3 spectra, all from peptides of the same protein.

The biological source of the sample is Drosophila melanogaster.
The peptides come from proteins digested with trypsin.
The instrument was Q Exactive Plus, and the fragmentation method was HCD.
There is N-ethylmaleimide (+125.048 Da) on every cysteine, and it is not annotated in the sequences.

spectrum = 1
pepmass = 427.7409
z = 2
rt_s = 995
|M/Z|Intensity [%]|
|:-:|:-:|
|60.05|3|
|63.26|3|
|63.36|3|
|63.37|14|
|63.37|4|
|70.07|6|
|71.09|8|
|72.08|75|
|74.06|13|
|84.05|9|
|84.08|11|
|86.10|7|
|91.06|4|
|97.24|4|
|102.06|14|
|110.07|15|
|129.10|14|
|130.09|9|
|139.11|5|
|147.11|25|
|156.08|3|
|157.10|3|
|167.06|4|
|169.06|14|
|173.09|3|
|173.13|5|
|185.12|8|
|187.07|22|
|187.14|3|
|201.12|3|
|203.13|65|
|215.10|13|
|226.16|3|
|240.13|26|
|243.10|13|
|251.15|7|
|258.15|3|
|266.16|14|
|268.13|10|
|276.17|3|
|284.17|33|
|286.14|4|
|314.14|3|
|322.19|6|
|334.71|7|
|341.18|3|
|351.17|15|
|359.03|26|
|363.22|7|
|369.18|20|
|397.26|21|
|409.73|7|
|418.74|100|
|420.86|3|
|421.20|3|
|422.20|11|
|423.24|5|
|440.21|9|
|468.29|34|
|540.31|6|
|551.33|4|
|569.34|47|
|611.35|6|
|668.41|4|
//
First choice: EGVTAIHK, 0.99
Annotation: 72.08 -> immonium V, 74.06 -> immonium T, 84.05 -> immonium E-18, 84.08 -> immonium K-17, 86.10 -> immonium L/I, 102.06 -> a(1), 110.07 -> immonium H, 129.10 -> y(1)-18, 130.09 -> y(1)-17, 147.11 -> y(1), 157.10 -> internal GV, 169.06 -> b(2)-18, 173.09 -> internal TA, 173.13 -> internal VT-28, 187.07 -> b(2), 201.12 -> internal VT, 251.15 -> internal IH, 258.15 -> a(3), 266.16 -> y(2)-18, 268.13 -> b(3)-18, 276.17 -> y(5)-18^2+, 284.17 -> y(2), 286.14 -> b(3), 322.19 -> internal AIH, 334.71 -> y(6)^2+, 363.22 -> y(7)^2+, 369.18 -> b(4)-18, 397.26 -> y(3), 418.74 -> precursor-18^2+, 423.24 -> internal TAIH, 440.21 -> b(5)-18, 468.29 -> y(4), 551.33 -> y(5)-18, 569.34 -> y(5), 668.41 -> y(6)

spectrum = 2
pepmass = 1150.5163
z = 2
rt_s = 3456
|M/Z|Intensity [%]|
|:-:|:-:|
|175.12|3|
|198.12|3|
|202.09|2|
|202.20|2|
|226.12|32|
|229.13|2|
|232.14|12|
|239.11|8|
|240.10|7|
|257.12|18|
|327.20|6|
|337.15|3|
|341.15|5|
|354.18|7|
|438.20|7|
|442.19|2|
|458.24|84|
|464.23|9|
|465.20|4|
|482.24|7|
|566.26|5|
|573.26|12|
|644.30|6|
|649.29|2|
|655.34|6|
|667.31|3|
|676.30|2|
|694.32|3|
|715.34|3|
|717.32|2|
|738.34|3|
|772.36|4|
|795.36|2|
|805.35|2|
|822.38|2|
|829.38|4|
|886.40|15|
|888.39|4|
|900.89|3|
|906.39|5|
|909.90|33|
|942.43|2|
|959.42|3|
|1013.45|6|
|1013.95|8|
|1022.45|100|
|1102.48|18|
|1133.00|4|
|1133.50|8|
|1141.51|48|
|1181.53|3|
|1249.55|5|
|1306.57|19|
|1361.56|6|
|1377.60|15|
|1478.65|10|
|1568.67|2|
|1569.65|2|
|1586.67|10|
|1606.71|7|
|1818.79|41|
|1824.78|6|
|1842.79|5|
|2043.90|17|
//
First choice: QQPQPDQTAGFSEGGGAADPEGR, 0.99
Annotation: 175.12 -> y(1), 198.12 -> internal QP-28, 226.12 -> internal QP, 229.13 -> a(2), 232.14 -> y(2), 239.11 -> b(2)-18, 240.10 -> b(2)-17, 257.12 -> b(2), 337.15 -> b(3)-17, 341.15 -> internal QPD, 354.18 -> b(3), 438.20 -> internal PQPD, 442.19 -> internal PDQT, 458.24 -> y(4), 464.23 -> b(4)-18, 465.20 -> b(4)-17, 482.24 -> b(4), 566.26 -> internal PQPDQ, 573.26 -> y(5), 644.30 -> y(6), 667.31 -> internal PQPDQT, 676.30 -> b(6)-18, 694.32 -> b(6), 715.34 -> y(7), 772.36 -> y(8), 805.35 -> b(7)-17, 822.38 -> b(7), 829.38 -> y(9), 886.40 -> y(10), 900.89 -> y(19)-18^2+, 906.39 -> b(8)-17, 909.90 -> y(19)^2+, 1013.45 -> y(21)-18^2+, 1013.95 -> y(21)-17^2+, 1022.45 -> y(21)^2+, 1102.48 -> y(12), 1141.51 -> precursor-18^2+, 1181.53 -> b(11)-17, 1249.55 -> y(13), 1306.57 -> y(14), 1377.60 -> y(15), 1478.65 -> y(16), 1568.67 -> b(16)-17, 1606.71 -> y(17), 1818.79 -> y(19), 1824.78 -> b(19)-18, 1842.79 -> b(19), 2043.90 -> y(21)

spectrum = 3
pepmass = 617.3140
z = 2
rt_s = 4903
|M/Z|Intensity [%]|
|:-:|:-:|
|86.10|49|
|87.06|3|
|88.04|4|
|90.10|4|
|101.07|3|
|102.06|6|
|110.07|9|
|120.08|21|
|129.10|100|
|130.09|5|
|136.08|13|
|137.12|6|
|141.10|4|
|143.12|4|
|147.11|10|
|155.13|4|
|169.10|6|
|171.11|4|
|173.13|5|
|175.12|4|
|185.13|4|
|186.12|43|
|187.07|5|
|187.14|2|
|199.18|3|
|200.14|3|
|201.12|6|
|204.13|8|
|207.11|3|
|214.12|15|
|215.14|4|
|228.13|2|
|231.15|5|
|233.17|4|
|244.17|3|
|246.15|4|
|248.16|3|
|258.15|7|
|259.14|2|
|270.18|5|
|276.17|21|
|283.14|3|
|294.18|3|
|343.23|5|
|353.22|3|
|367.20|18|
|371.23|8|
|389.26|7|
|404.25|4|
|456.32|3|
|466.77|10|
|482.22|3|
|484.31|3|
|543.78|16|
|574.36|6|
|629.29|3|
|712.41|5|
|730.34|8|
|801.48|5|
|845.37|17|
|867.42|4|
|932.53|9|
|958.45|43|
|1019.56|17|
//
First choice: FKLDTFDYGK, 0.99
Annotation: 86.10 -> immonium L/I, 88.04 -> immonium D, 120.08 -> immonium F, 129.10 -> y(1)-18, 130.09 -> y(1)-17, 136.08 -> immonium Y, 147.11 -> y(1), 186.12 -> y(2)-18, 204.13 -> y(2), 259.14 -> b(2)-17, 276.17 -> b(2), 367.20 -> y(3), 389.26 -> b(3), 482.22 -> y(4), 543.78 -> y(9)^2+, 629.29 -> y(5), 730.34 -> y(6), 845.37 -> y(7), 867.42 -> b(7), 958.45 -> y(8)

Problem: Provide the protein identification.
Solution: ATPase family AAA domain-containing protein 3A homolog (bor, Q9VEX6).

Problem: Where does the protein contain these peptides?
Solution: QQPQPDQTAGFSEGGGAADPEGR (10-32), EGVTAIHK (393-400), FKLDTFDYGK (510-519).

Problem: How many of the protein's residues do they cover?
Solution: Of 604 residues, they cover 41 (7%).